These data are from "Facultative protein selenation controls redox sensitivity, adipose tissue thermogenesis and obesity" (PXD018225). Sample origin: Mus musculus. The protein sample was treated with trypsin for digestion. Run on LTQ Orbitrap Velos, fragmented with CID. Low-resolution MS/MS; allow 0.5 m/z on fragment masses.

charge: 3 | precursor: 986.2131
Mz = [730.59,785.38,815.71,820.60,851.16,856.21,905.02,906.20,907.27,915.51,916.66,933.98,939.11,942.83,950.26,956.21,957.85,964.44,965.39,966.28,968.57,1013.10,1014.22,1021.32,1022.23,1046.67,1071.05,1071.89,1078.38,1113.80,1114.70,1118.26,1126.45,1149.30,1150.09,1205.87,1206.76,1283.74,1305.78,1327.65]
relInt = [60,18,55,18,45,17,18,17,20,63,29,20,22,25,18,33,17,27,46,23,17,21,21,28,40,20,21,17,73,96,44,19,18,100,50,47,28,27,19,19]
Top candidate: NTMSLLAANNLLAGLRGEAMPSELK[TMT6plex]L [99%]
Modifications: a TMT 6/10/11-plex tag on K25
Calculated mass: 2955.6088 Da
Error: +2.9 ppm
Bonds covered: 12 of 25
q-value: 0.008
Source protein: Glyoxylate reductase/hydroxypyruvate reductase (Grhpr, Q91Z53)
Organism: Mus musculus
Fragment matches: 915.51 -> y6+; 1046.67 -> y7+; 730.59 -> y11++; 815.71 -> y13++; 851.16 -> y14++; 964.44 -> y16++; 1021.32 -> y17++; 1078.38 -> y18++; 1149.30 -> y20++; 1205.87 -> y21++; 1305.78 -> y23++; 1327.65 -> b13+; 856.21 -> b17++; 956.21 -> b19++; 785.38 -> b8-NH3+; 1113.80 -> y19++ or b22++; 916.66 -> y6+ 13C